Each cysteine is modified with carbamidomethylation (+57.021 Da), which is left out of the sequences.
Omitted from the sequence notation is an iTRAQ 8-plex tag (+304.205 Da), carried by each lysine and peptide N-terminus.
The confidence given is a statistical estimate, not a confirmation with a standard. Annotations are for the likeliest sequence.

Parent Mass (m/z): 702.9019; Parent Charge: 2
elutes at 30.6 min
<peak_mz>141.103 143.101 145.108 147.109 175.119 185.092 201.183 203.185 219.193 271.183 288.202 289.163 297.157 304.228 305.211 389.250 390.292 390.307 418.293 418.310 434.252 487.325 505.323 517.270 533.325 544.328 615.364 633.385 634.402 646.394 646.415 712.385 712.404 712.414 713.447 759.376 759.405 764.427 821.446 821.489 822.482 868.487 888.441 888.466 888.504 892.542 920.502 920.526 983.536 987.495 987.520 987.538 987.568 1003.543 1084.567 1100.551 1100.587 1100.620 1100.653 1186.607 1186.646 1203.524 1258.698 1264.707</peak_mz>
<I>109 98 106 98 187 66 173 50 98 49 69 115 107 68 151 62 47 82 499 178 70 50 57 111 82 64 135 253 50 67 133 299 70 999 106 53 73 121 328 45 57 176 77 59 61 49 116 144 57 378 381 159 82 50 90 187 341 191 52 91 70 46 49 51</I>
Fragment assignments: 175.12: y1 +R; 289.16: y2 +N; 517.27: y4 +VE; 759.41: y6 +LE; 888.44: y7 +E; 987.52: y8 +V; 418.29: b1 +I; 646.42: b3 +VE; 390.31: a1; 305.21: tag ion
Peptide: IVELEVENR
Estimated probability: 99%
Formula: C54[13C]7H105N16[15N]O20
Calculated mass: 1403.7927 Da
Intensity explained: 21%
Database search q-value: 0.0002
Measured neutral mass: 1403.789 Da
Order taken from the database: L4-E5, V6-E7
Probably co-isolated: LSQMGVTTDGVPAQQLR (3+), giving 288.20: y2; 633.39: b3; 712.41: y6; 764.43: b4; 821.45: b5

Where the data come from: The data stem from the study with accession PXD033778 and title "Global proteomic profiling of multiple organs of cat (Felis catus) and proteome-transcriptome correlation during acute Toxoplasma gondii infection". Sample organism: Felis catus. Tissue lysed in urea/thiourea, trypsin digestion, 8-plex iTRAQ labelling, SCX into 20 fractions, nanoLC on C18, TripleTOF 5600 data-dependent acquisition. The sample: time: 7 days post-infection. Cleavage enzyme: trypsin. Acquisition was done on TripleTOF 5600.